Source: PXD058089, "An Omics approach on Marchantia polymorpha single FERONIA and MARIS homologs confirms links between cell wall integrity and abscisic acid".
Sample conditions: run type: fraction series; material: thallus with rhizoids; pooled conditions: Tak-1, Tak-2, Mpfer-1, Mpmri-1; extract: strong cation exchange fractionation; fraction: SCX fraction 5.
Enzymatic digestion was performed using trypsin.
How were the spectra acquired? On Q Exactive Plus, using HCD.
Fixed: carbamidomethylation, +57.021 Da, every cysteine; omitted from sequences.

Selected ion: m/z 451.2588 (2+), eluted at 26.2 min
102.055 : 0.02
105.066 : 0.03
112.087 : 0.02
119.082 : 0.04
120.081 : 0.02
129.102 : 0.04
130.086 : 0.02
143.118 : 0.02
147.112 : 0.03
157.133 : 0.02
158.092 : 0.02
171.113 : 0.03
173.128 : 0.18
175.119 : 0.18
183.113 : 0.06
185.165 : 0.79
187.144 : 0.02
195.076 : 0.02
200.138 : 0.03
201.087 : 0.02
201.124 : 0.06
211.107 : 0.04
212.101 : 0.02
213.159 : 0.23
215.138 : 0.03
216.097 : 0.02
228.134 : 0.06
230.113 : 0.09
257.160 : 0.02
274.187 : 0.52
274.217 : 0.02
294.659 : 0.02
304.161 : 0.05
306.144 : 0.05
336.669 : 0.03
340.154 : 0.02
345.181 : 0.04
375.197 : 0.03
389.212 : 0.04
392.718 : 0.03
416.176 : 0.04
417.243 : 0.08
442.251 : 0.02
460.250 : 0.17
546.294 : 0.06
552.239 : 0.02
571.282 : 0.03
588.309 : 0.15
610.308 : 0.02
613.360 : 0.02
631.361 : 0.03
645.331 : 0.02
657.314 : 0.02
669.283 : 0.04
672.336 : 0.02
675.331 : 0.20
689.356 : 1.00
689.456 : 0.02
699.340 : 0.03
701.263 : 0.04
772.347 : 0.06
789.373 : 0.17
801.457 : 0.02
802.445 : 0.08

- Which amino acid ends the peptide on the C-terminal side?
  Arginine (R)

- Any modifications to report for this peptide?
  Nope.

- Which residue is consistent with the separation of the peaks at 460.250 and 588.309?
  The two peaks differ by 128.059; this matches glutamine (Q), residue mass 128.059.

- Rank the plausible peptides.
  VITQADVR
Match confidence: 0.99
Competing matches: none

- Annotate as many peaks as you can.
  175.119 [y1] | 274.187 [y2] | 389.212 [y3] | 460.250 [y4] | 588.309 [y5] | 294.659 [y5++] | 689.356 [y6] | 345.181 [y6++] | 802.445 [y7] | 213.159 [b2] | 158.092 [y1-NH3] | 257.160 [y2-NH3] | 571.282 [y5-NH3] | 336.669 [y6-NH3++] | 392.718 [y7-H2O++] | 185.165 [a2] | 442.251 [precursor-H2O++] | 187.144 [IT-CO internal] | 212.101 [TQ-H2O internal] | 215.138 [IT internal] | 230.113 [TQ internal] | 416.176 [TQAD internal] | 112.087 [imm. R-NH3]